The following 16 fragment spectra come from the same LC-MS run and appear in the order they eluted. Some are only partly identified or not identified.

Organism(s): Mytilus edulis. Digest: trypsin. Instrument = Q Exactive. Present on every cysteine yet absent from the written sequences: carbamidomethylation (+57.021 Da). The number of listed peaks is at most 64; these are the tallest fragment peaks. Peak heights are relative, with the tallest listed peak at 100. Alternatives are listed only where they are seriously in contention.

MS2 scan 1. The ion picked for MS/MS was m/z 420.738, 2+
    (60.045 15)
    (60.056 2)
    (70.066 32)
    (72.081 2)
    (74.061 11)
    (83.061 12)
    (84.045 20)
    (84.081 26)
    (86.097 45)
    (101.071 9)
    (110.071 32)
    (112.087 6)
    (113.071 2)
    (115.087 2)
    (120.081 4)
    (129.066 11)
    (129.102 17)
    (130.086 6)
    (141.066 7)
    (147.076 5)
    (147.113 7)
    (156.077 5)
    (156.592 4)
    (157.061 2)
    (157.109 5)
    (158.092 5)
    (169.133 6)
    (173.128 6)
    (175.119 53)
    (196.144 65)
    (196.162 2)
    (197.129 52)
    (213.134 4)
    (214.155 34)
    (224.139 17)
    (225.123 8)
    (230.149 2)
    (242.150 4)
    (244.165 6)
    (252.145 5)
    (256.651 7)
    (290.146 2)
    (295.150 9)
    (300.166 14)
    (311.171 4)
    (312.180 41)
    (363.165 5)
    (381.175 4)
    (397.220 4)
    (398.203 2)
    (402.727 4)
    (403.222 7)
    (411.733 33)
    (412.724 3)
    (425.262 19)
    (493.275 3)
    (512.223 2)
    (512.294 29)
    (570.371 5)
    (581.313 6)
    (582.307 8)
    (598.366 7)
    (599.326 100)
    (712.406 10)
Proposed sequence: LQSSLHR
ID confidence: 20%
Competing matches: LQSSIHR (20%); IQSSIHR (20%); QLSSLHR (15%)
Identified fragments (first sequence):
    (60.045 15) imm S
    (60.056 2) ?
    (70.066 32) ?
    (72.081 2) ?
    (74.061 11) ?
    (83.061 12) ?
    (84.045 20) imm Q-NH3
    (84.081 26) ?
    (86.097 45) imm L/I
    (101.071 9) imm Q
    (110.071 32) imm H
    (112.087 6) imm R-NH3
    (113.071 2) ?
    (115.087 2) ?
    (120.081 4) ?
    (129.066 11) ?
    (129.102 17) ?
    (130.086 6) ?
    (141.066 7) ?
    (147.076 5) ?
    (147.113 7) ?
    (156.077 5) ?
    (156.592 4) ?
    (157.061 2) ?
    (157.109 5) y1-H2O+
    (158.092 5) y1-NH3+
    (169.133 6) ?
    (173.128 6) ?
    (175.119 53) y1+
    (196.144 65) ?
    (196.162 2) ?
    (197.129 52) ?
    (213.134 4) ?
    (214.155 34) a2+
    (224.139 17) b2-H2O+
    (225.123 8) b2-NH3+
    (230.149 2) ?
    (242.150 4) b2+
    (244.165 6) ?
    (252.145 5) ?
    (256.651 7) y4++
    (290.146 2) ?
    (295.150 9) y2-NH3+
    (300.166 14) y5++
    (311.171 4) b3-H2O+
    (312.180 41) y2+
    (363.165 5) ?
    (381.175 4) ?
    (397.220 4) ?
    (398.203 2) b4-H2O+
    (402.727 4) ?
    (403.222 7) ?
    (411.733 33) prec-H2O++
    (412.724 3) ?
    (425.262 19) y3+
    (493.275 3) ?
    (512.223 2) ?
    (512.294 29) y4+
    (570.371 5) ?
    (581.313 6) y5-H2O+
    (582.307 8) ?
    (598.366 7) ?
    (599.326 100) y5+
    (712.406 10) ?

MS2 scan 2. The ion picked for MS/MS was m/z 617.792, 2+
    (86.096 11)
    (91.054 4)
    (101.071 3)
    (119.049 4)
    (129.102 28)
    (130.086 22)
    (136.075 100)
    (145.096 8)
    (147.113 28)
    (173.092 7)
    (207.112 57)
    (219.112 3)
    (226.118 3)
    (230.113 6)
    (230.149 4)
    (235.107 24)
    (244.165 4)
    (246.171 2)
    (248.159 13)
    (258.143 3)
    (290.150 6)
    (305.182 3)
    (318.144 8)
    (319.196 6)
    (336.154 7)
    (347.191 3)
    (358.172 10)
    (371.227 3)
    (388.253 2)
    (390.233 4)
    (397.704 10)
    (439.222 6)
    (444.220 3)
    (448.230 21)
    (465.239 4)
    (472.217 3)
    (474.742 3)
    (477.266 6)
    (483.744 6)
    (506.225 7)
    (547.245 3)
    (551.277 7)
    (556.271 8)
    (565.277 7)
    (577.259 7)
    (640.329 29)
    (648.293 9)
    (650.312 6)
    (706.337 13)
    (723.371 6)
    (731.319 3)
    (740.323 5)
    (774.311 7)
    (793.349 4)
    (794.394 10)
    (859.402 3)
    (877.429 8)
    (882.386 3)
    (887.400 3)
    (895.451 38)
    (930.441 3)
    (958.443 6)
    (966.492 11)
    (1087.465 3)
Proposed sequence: none found

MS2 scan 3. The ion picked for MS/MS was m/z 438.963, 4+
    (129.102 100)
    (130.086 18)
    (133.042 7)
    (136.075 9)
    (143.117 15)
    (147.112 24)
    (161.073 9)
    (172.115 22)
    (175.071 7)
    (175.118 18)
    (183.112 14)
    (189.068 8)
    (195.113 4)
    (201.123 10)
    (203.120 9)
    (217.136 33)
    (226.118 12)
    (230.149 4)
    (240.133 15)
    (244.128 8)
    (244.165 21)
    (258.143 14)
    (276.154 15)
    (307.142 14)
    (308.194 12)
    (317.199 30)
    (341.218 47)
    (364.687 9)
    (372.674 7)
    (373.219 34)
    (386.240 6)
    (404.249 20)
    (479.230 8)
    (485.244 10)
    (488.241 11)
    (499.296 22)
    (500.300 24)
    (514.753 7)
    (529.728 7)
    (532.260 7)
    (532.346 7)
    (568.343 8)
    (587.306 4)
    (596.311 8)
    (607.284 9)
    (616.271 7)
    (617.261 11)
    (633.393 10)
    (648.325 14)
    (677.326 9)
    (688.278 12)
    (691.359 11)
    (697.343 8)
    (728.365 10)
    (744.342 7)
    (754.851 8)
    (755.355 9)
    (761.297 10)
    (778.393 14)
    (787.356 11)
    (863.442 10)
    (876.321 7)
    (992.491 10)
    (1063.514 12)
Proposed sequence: not identified

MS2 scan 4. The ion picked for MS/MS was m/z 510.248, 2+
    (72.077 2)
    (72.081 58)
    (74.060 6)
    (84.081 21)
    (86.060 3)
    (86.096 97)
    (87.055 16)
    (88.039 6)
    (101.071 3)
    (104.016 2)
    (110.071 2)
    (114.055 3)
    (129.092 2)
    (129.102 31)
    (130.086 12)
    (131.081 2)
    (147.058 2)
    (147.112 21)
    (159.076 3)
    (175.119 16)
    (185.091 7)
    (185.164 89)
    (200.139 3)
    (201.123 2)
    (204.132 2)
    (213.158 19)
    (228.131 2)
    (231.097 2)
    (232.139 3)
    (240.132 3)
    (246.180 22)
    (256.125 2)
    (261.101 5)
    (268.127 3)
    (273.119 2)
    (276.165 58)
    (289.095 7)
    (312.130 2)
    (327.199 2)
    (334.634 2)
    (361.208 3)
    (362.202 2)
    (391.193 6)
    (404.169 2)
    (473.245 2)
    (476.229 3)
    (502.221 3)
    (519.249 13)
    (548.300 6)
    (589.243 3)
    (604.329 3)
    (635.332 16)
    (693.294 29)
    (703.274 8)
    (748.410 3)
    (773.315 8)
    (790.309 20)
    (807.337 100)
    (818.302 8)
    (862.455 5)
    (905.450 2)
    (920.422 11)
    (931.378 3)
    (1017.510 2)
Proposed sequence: VIDDESDVK
ID confidence: 65%
Identified fragments:
    (72.077 2) ?
    (72.081 58) imm V
    (74.060 6) ?
    (84.081 21) imm K-NH3
    (86.060 3) ?
    (86.096 97) imm L/I
    (87.055 16) ?
    (88.039 6) imm D
    (101.071 3) ?
    (104.016 2) ?
    (110.071 2) ?
    (114.055 3) ?
    (129.092 2) ?
    (129.102 31) y1-H2O+
    (130.086 12) y1-NH3+
    (131.081 2) ?
    (147.058 2) ?
    (147.112 21) y1+
    (159.076 3) ?
    (175.119 16) ?
    (185.091 7) ?
    (185.164 89) a2+
    (200.139 3) ?
    (201.123 2) ?
    (204.132 2) ?
    (213.158 19) b2+
    (228.131 2) ?
    (231.097 2) ?
    (232.139 3) ?
    (240.132 3) ?
    (246.180 22) y2+
    (256.125 2) ?
    (261.101 5) ?
    (268.127 3) ?
    (273.119 2) ?
    (276.165 58) ?
    (289.095 7) ?
    (312.130 2) ?
    (327.199 2) ?
    (334.634 2) ?
    (361.208 3) y3+
    (362.202 2) ?
    (391.193 6) ?
    (404.169 2) y7++
    (473.245 2) ?
    (476.229 3) ?
    (502.221 3) ?
    (519.249 13) ?
    (548.300 6) ?
    (589.243 3) ?
    (604.329 3) ?
    (635.332 16) ?
    (693.294 29) ?
    (703.274 8) ?
    (748.410 3) ?
    (773.315 8) ?
    (790.309 20) y7-NH3+
    (807.337 100) y7+
    (818.302 8) ?
    (862.455 5) ?
    (905.450 2) ?
    (920.422 11) y8+
    (931.378 3) ?
    (1017.510 2) ?
Probably co-isolated: ASNLSSVSQK, 2+, precursor 510.77. Ions: b2+ 159.076, b3+ 273.119, y3+ 362.202, y5+ 548.300, y6+ 635.332, y8+ 862.455

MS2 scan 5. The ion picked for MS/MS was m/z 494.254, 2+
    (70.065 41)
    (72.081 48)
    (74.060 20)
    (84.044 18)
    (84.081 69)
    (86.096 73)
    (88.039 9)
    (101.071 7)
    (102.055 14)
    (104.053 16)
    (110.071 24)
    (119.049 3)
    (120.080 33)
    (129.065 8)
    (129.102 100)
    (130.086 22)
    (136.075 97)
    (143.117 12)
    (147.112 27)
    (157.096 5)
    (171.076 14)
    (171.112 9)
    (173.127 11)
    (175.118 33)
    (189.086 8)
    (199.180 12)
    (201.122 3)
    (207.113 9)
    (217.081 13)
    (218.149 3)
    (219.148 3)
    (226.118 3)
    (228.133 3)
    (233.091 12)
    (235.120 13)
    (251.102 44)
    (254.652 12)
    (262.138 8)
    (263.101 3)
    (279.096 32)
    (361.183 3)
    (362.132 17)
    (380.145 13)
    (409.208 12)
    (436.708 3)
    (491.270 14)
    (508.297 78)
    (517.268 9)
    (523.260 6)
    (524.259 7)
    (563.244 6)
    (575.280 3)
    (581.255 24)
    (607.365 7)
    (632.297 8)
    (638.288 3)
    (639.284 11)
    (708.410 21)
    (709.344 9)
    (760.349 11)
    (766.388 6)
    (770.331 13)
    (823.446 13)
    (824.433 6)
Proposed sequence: unknown

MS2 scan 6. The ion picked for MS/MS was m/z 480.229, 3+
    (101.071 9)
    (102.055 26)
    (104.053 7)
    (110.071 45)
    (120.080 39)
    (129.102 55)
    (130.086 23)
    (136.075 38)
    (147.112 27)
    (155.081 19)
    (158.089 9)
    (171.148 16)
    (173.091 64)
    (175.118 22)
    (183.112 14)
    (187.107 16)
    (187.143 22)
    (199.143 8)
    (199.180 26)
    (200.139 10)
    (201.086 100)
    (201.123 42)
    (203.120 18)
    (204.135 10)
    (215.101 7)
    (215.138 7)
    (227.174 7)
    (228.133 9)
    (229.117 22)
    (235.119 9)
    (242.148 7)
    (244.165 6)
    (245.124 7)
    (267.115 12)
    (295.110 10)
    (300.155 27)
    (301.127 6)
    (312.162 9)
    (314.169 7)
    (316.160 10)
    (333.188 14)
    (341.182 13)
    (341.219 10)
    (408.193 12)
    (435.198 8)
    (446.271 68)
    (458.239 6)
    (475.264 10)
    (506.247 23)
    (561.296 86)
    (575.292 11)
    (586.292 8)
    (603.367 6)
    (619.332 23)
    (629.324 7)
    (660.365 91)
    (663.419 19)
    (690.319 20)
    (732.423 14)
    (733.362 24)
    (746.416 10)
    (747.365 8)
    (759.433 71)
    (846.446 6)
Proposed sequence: M[Oxidation]FINQVDAYHGK
ID confidence: 65%
Identified fragments:
    (101.071 9) imm Q
    (102.055 26) ?
    (104.053 7) imm M
    (110.071 45) imm H
    (120.080 39) imm F
    (129.102 55) y1-H2O+
    (130.086 23) y1-NH3+
    (136.075 38) imm Y
    (147.112 27) y1+
    (155.081 19) ?
    (158.089 9) ?
    (171.148 16) ?
    (173.091 64) ?
    (175.118 22) ?
    (183.112 14) ?
    (187.107 16) y2-NH3+
    (187.143 22) ?
    (199.143 8) ?
    (199.180 26) ?
    (200.139 10) ?
    (201.086 100) ?
    (201.123 42) ?
    (203.120 18) ?
    (204.135 10) y2+
    (215.101 7) ?
    (215.138 7) ?
    (227.174 7) ?
    (228.133 9) ?
    (229.117 22) ?
    (235.119 9) ?
    (242.148 7) ?
    (244.165 6) ?
    (245.124 7) ?
    (267.115 12) a2+
    (295.110 10) b2+
    (300.155 27) ?
    (301.127 6) ?
    (312.162 9) ?
    (314.169 7) ?
    (316.160 10) ?
    (333.188 14) ?
    (341.182 13) ?
    (341.219 10) ?
    (408.193 12) b3+
    (435.198 8) ?
    (446.271 68) ?
    (458.239 6) b4-CH4SO+
    (475.264 10) ?
    (506.247 23) ?
    (561.296 86) ?
    (575.292 11) y5+
    (586.292 8) b5-CH4SO+
    (603.367 6) ?
    (619.332 23) ?
    (629.324 7) ?
    (660.365 91) ?
    (663.419 19) ?
    (690.319 20) y6+
    (732.423 14) ?
    (733.362 24) ?
    (746.416 10) ?
    (747.365 8) ?
    (759.433 71) ?
    (846.446 6) ?

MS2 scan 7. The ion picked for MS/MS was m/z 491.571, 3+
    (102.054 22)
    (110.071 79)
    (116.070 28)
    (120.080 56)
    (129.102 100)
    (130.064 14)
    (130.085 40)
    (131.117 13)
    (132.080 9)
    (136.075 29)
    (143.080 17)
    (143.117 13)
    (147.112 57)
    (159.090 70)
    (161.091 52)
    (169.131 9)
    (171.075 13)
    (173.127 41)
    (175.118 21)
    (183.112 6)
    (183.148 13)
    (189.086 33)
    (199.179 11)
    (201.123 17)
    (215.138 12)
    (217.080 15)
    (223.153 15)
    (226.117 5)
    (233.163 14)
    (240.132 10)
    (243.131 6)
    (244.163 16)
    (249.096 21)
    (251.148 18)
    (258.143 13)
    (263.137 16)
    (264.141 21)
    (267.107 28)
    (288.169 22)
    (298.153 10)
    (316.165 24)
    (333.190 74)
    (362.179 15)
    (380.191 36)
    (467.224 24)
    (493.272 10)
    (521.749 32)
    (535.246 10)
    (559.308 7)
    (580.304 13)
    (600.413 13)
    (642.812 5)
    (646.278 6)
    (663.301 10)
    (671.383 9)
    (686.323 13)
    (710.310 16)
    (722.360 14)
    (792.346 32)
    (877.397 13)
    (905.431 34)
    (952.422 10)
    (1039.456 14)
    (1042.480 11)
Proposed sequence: unknown

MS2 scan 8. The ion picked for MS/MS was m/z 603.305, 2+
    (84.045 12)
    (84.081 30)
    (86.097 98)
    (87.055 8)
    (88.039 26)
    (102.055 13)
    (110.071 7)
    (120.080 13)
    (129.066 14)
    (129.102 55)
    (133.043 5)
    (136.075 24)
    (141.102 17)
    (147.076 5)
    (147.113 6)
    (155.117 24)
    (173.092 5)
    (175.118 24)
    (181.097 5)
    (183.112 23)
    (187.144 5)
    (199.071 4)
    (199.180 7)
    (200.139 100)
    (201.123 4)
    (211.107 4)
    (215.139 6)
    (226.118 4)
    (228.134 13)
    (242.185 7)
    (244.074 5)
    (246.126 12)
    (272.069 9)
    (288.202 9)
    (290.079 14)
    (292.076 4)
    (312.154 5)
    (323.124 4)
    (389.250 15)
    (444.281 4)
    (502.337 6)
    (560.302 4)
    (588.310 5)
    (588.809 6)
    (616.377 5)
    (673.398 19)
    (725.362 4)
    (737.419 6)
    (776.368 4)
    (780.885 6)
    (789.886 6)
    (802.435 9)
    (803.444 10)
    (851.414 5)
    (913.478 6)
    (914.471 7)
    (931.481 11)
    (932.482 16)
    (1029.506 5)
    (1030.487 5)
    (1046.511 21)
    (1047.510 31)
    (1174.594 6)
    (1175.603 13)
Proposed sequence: no reliable match
Some peaks fit a peptide that may have been co-isolated: NIECLKDEEGNLTIR, 3+, precursor 601.97. Ions: y1+ 175.118, b2+ 228.134, y2+ 288.202, y3+ 389.250, y4+ 502.337, y5+ 616.377, y6+ 673.398, y8+ 931.481, y9+ 1046.511

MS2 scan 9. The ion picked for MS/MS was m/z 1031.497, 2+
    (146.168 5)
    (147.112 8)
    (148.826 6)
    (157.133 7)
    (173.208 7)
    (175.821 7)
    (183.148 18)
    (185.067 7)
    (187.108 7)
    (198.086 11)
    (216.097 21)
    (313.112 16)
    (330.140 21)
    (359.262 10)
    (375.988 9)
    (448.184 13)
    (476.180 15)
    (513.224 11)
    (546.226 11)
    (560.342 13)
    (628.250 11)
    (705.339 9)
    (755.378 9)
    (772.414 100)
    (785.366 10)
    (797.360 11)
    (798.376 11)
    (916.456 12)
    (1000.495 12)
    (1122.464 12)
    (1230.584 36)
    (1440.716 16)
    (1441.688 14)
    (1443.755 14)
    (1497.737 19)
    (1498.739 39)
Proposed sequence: none found

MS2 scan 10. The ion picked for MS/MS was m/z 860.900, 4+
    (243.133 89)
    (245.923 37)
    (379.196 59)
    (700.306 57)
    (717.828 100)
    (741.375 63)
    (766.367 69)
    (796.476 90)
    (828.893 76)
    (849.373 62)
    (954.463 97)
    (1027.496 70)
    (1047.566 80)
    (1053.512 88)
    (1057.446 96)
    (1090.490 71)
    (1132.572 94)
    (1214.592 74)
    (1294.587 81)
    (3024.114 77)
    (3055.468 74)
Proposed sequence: unassigned

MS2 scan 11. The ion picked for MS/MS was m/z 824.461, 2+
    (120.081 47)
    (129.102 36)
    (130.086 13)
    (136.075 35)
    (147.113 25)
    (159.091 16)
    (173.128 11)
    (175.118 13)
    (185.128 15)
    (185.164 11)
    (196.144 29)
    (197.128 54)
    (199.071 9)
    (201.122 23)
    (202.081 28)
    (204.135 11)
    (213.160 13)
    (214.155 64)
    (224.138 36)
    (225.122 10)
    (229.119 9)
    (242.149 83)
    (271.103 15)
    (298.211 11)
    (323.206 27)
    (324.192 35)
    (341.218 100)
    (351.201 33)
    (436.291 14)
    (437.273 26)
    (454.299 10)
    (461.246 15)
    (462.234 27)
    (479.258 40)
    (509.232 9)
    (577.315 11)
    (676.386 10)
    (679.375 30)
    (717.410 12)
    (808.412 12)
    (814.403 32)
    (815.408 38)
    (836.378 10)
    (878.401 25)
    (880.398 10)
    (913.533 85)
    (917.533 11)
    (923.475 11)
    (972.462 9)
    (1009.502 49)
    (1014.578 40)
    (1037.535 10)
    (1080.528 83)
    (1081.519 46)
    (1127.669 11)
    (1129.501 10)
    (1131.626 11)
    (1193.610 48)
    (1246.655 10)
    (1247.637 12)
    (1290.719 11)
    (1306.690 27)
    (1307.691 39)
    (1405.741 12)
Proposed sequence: unknown
Some peaks fit a peptide that may have been co-isolated: QLVLLASNESIQFGK, 2+, precursor 823.96. Ions: y1+ 147.113, y2+ 204.135, b2+ 242.149, b3+ 341.218, y3+ 351.201, b4+ 454.299, y4+ 479.258, y6+ 679.375, y10+ 1080.528, y11+ 1193.610

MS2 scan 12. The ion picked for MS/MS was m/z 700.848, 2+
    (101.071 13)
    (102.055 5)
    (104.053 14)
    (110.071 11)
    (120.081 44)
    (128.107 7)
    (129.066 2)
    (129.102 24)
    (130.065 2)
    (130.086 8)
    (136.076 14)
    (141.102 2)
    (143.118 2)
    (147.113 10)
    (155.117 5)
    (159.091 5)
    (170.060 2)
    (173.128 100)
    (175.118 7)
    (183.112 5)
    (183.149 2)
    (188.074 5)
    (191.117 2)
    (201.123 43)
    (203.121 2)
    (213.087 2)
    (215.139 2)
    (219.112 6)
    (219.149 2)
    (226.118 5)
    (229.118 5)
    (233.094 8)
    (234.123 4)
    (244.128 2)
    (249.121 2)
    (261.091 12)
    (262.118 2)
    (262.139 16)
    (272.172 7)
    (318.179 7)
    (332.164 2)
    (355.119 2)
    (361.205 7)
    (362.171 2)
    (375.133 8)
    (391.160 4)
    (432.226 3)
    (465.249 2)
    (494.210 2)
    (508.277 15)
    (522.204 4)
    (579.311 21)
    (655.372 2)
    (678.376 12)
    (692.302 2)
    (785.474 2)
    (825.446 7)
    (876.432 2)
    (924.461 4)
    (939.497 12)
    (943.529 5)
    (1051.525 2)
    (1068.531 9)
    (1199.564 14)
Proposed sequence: none found
Some peaks fit a peptide that may have been co-isolated: TVMENFVAFVDK, 2+, precursor 700.35. Ions: y1+ 147.113, b2+ 201.123, y2+ 262.139, b3+ 332.164, y3+ 361.205, y4+ 508.277, y5+ 579.311, y7+ 825.446, y8+ 939.497, y9+ 1068.531

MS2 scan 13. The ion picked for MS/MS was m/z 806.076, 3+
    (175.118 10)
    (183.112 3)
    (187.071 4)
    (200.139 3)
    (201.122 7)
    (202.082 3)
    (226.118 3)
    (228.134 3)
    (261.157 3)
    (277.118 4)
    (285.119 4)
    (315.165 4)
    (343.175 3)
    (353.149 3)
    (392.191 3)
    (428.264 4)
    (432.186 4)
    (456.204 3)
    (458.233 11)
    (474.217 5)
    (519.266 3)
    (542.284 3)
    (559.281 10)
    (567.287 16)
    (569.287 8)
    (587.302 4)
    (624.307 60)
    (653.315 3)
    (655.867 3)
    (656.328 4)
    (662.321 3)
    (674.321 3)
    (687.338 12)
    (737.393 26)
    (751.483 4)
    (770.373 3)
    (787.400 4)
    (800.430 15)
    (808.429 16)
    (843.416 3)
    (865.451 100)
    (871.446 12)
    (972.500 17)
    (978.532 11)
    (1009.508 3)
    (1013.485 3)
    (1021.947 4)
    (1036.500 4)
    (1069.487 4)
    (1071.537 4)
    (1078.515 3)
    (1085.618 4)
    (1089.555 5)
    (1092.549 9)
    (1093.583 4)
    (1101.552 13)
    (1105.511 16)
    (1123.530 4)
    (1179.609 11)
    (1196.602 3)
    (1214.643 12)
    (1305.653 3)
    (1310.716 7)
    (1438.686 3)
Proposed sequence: no confident match

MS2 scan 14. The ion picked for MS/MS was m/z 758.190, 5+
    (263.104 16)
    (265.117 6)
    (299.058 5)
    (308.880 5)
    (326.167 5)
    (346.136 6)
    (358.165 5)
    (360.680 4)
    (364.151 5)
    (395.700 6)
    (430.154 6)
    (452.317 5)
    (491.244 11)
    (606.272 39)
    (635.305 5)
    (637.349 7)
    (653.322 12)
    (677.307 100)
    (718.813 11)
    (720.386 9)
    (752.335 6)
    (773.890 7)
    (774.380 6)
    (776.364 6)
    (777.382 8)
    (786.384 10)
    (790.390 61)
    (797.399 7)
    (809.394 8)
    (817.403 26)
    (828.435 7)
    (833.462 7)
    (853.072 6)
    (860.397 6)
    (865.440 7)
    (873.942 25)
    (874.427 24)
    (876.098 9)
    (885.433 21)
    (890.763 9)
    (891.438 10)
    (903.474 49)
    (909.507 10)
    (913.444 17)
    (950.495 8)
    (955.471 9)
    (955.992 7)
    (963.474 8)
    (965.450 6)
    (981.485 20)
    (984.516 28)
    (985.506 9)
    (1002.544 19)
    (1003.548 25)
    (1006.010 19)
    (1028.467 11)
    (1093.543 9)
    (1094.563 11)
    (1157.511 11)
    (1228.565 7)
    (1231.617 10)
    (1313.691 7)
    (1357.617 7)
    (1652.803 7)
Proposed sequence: unknown

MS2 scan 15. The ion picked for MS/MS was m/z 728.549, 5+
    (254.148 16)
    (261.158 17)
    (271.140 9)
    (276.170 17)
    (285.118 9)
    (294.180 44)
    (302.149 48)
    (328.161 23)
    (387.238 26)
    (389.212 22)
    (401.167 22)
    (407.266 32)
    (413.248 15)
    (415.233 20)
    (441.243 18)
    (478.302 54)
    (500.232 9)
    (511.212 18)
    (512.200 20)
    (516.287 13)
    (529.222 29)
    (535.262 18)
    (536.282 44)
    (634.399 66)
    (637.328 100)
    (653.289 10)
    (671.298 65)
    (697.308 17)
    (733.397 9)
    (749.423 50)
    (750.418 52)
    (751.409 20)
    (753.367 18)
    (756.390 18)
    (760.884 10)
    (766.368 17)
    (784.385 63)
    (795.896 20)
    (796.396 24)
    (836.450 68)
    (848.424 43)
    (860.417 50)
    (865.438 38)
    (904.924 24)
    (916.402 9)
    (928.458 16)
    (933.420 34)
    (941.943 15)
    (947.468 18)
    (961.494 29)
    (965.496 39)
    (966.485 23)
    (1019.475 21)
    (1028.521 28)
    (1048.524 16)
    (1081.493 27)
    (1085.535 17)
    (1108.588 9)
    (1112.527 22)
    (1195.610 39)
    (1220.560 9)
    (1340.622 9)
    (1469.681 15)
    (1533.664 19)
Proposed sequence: no confident match

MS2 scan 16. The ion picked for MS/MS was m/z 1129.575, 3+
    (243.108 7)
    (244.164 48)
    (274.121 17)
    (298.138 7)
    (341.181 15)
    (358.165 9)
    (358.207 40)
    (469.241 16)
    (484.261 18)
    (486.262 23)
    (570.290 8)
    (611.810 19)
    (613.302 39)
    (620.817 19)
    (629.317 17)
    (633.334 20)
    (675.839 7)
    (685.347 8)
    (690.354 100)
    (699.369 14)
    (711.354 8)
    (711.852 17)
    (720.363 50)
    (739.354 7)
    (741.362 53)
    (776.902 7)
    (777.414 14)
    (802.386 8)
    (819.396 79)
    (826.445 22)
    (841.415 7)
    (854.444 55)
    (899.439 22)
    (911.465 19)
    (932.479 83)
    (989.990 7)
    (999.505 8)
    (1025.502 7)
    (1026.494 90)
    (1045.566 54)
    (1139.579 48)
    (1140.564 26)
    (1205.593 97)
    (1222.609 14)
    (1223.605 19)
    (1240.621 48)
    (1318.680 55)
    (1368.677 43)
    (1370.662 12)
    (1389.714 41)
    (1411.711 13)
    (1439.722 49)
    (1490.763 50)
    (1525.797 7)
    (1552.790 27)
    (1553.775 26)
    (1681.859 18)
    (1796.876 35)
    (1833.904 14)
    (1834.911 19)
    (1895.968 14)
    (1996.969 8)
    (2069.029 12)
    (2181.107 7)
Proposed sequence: unknown